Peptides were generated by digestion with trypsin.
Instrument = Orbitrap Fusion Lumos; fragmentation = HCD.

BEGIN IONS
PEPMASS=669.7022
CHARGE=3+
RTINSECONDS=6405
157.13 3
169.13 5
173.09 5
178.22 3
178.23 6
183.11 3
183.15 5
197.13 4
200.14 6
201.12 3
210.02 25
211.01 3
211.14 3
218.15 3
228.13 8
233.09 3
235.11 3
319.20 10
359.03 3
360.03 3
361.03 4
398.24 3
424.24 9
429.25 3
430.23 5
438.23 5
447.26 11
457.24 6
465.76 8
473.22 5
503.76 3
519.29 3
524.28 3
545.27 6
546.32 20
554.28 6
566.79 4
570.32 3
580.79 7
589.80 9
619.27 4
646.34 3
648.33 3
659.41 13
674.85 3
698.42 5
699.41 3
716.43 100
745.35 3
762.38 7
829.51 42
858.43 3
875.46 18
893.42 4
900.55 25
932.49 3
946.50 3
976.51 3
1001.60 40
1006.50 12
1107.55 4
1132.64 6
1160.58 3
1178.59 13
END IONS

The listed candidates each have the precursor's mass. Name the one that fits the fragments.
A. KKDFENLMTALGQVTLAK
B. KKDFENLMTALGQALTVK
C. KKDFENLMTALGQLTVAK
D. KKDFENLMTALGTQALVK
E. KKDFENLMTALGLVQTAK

Candidate E.

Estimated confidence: confident, 99%
Labelled peaks: int TA = 173.09, y2-H2O = 200.14, y2-NH3 = 201.12, y2 = 218.15, int NL = 228.13, int MT = 233.09, y3 = 319.20, int GLVQ = 398.24, y4-H2O = 429.25, y4-NH3 = 430.23, b7(2+) = 438.23, y4 = 447.26, b8(2+) = 503.76, b4 = 519.29, b9-H2O(2+) = 545.27, y5 = 546.32, b9(2+) = 554.28, b10-H2O(2+) = 580.79, b10(2+) = 589.80, b11(2+) = 646.34, b5 = 648.33, y6 = 659.41, b12(2+) = 674.85, y7-H2O = 698.42, y7 = 716.43, b6-NH3 = 745.35, b6 = 762.38, y8 = 829.51, b7-NH3 = 858.43, b7 = 875.46, y9 = 900.55, y10 = 1001.60, b8 = 1006.50, b9 = 1107.55, y11 = 1132.64, b10-H2O = 1160.58, b10 = 1178.59